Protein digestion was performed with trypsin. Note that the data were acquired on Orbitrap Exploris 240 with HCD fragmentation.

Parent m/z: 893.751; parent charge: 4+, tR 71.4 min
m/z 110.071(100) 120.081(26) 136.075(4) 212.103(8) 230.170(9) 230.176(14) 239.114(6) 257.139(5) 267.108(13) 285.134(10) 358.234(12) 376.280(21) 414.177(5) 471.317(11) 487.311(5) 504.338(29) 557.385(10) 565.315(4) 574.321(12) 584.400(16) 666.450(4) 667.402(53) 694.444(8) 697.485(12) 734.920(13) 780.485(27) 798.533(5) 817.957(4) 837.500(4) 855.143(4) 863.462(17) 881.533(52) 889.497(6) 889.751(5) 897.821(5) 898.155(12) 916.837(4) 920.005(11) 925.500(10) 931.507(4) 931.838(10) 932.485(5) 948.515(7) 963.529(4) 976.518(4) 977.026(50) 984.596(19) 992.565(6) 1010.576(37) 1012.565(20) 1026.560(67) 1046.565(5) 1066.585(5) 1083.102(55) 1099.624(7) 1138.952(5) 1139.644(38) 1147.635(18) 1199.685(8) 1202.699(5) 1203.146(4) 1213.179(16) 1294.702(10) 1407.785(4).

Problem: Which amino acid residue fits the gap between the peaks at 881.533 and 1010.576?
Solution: Gap 129.043: glutamate (E), residue mass 129.043.

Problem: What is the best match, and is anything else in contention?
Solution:
1. (tmt)-QLLLTADDRVNPC(cam)IGGVILFHETLYQK(tmt) - very strong, 99%

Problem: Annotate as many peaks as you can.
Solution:
- 110.071: imm(H)
- 1026.560: b17++
- 1083.102: b18++
- 667.402: y3
- 881.533: y5
- 977.026: b16++
- 1139.644: b19++
- 1010.576: y6
- 504.338: y2
- 780.485: y4
- 120.081: imm(F)
- 376.280: y1
- 984.596: b7
- 1147.635: y7
- 863.462: b13++
- 584.400: b3
- 1213.179: b20++
- 734.920: b11++
- 267.108: internal HE
- 574.321: y7++
- 358.234: b1
- 898.155: b22+++ isotope
- 697.485: b4
- 471.317: b2
- 920.005: b14++
- 1294.702: y8
- 285.134: internal FH
- 931.838: b23+++ isotope
- 925.500: y22+++
- 230.170: whole tag
- 212.103: internal NP
- 948.515: b15++
- 1099.624: b8
- 889.497: parent-NH3++++
- 992.565: y6-H2O
- 239.114: internal HE-CO
- 798.533: b5
- 889.751: parent-NH3++++ isotope
- 897.821: b22+++
- 414.177: internal FHE
- 487.311: y2-NH3
- 257.139: internal FH-CO
- 1407.785: y9
- 931.507: b23+++
- 136.075: imm(Y)
- 565.315: y7-H2O++

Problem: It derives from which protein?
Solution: Fructose-bisphosphate aldolase A (Aldoa, P05064), residues 61 to 87; the same sequence is also encoded elsewhere (other genes: 1).

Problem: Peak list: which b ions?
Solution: b1, b2, b3, b4, b5, b7, b8, b11, b13, b14, b15, b16, b17, b18, b19, b20, b22 and b23.